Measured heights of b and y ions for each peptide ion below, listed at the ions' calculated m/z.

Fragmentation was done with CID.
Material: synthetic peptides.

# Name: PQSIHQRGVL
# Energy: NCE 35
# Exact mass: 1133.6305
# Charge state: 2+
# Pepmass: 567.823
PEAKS
1. 226.12,26 [b2]
2. 313.15,13 [b3]
3. 424.23,9 [b7²⁺]
4. 426.23,7 [b4]
5. 444.29,14 [y4]
6. 452.74,20 [b8²⁺]
7. 455.27,7 [y8²⁺]
8. 502.28,100 [b9²⁺]
9. 519.30,14 [y9²⁺]
10. 572.35,4 [y5]
11. 691.35,7 [b6]
12. 709.41,45 [y6]
13. 822.49,11 [y7]
14. 909.53,49 [y8]
15. 1003.54,1 [b9]
16. 1037.59,2 [y9]

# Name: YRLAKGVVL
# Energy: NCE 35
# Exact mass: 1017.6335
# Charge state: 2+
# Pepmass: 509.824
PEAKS
1. 231.17,18 [y2]
2. 316.70,6 [b5²⁺]
3. 320.17,12 [b2]
4. 345.21,3 [b6²⁺]
5. 394.74,29 [b7²⁺]
6. 433.26,6 [b3]
7. 444.28,100 [b8²⁺]
8. 504.29,9 [b4]
9. 632.39,53 [b5]
10. 689.41,9 [b6]
11. 699.48,6 [y7]
12. 788.48,62 [b7]

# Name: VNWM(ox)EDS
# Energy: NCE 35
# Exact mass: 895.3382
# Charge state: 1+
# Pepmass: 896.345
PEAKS
1. 400.20,8 [b3]
2. 497.15,15 [y4]
3. 547.23,30 [b4]
4. 676.28,49 [b5]
5. 683.23,65 [y5]
6. 791.30,100 [b6]
7. 797.28,6 [y6]

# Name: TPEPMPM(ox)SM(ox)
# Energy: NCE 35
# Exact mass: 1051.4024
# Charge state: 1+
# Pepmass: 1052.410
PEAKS
1. 400.12,1 [y3]
2. 497.17,100 [y4]
3. 556.24,14 [b5]
4. 628.21,4 [y5]
5. 653.30,1 [b6]
6. 725.27,98 [y6]
7. 800.33,7 [b7]
8. 854.31,11 [y7]
9. 887.36,20 [b8]
10. 951.36,5 [y8]

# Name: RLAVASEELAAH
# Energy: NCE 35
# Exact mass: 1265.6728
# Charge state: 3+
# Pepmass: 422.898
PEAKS
1. 156.08,62 [y1]
2. 171.12,25 [b3²⁺]
3. 227.11,12 [y2]
4. 298.15,62 [y3]
5. 299.69,25 [b6²⁺]
6. 335.16,25 [y6²⁺]
7. 341.23,25 [b3]
8. 364.21,12 [b7²⁺]
9. 378.68,50 [y7²⁺]
10. 411.24,100 [y4]
11. 414.20,62 [y8²⁺]
12. 440.30,25 [b4]
13. 485.27,75 [b9²⁺]
14. 511.34,75 [b5]
15. 520.79,25 [b10²⁺]
16. 540.28,75 [y5]
17. 555.79,50 [y11²⁺]
18. 556.31,25 [b11²⁺]
19. 598.37,25 [b6]

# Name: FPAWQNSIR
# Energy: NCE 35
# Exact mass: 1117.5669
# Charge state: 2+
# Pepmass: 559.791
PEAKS
1. 175.12,5 [y1]
2. 245.13,10 [b2]
3. 288.20,4 [y2]
4. 316.17,9 [b3]
5. 375.24,6 [y3]
6. 402.21,4 [y6²⁺]
7. 437.73,4 [y7²⁺]
8. 486.26,100 [y8²⁺]
9. 489.28,15 [y4]
10. 502.24,11 [b4]
11. 617.34,33 [y5]
12. 630.30,6 [b5]
13. 744.35,3 [b6]
14. 803.42,30 [y6]
15. 831.38,2 [b7]
16. 874.45,44 [y7]
17. 944.46,4 [b8]
18. 971.51,5 [y8]

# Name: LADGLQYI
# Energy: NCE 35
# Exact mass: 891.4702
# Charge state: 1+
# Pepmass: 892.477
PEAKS
1. 300.16,2 [b3]
2. 357.18,3 [b4]
3. 423.22,13 [y3]
4. 470.26,12 [b5]
5. 536.31,2 [y4]
6. 593.33,1 [y5]
7. 598.32,45 [b6]
8. 708.36,9 [y6]
9. 761.38,100 [b7]
10. 779.39,12 [y7]

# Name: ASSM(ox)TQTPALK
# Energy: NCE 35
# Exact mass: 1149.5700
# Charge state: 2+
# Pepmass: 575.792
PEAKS
1. 260.20,6 [y2]
2. 393.14,6 [b4]
3. 428.29,100 [y4]
4. 453.24,13 [y8²⁺]
5. 494.19,6 [b5]
6. 496.76,100 [y9²⁺]
7. 529.33,55 [y5]
8. 540.27,19 [y10²⁺]
9. 622.25,16 [b6]
10. 657.39,32 [y6]
11. 723.30,29 [b7]
12. 758.44,55 [y7]
13. 891.39,3 [b9]
14. 905.48,10 [y8]
15. 992.51,10 [y9]
16. 1004.47,39 [b10]

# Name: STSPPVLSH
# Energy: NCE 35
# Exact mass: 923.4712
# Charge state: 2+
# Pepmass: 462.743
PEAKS
1. 156.08,33 [y1]
2. 189.09,33 [b2]
3. 243.11,4 [y2]
4. 276.12,7 [b3]
5. 325.19,30 [y6²⁺]
6. 356.19,4 [y3]
7. 368.70,100 [y7²⁺]
8. 419.23,7 [y8²⁺]
9. 455.26,7 [y4]
10. 552.31,11 [y5]
11. 569.29,11 [b6]
12. 649.37,63 [y6]
13. 736.40,89 [y7]
14. 769.41,11 [b8]